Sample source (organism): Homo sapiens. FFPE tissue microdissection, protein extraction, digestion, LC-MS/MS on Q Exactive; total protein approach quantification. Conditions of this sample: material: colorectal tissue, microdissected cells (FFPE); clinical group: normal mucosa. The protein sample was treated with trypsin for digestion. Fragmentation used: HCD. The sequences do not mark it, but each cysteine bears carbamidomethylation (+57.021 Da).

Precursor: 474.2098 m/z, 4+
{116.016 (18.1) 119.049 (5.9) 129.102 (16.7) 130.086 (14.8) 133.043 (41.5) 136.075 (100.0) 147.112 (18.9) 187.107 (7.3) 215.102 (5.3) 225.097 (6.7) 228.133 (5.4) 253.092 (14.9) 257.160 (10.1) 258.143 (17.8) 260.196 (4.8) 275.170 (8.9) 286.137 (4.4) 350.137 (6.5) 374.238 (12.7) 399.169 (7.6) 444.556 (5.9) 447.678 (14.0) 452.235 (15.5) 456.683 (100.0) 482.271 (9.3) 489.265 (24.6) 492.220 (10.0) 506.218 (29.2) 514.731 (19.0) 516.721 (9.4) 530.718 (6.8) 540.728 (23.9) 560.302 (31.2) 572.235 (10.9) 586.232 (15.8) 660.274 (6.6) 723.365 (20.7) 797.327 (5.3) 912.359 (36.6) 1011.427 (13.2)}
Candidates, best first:
  DHMREAGDVCYADVQK [0.99]
Chemical formula: C77H120N24O28S2; Theoretical neutral mass: 1892.8145 Da; Matched intensity: 79%; Protein match: Serine/arginine-rich splicing factor 9 (SRSF9, Q13242); Location: 129-144; Organism: Homo sapiens; Neutral mass: 1892.810 Da; Order not fixed by the main ion series: D1-H2, M3-G7
Fragment matches: 147.112 [y1], 275.170 [y2], 374.238 [y3], 489.265 [y4], 560.302 [y5], 723.365 [y6], 253.092 [b2], 797.327 [b7], 399.169 [b7++], 912.359 [b8], 456.683 [b8++], 1011.427 [b9], 506.218 [b9++], 586.232 [b10++], 129.102 [y1-H2O], 130.086 [y1-NH3], 257.160 [y2-H2O], 258.143 [y2-NH3], 447.678 [b8-H2O++], 225.097 [a2], 187.107 [DV-CO internal], 215.102 [DV internal], 228.133 [VQ internal], 286.137 [ADV internal], 133.043 [imm(C(cam))], 136.075 [imm(Y)]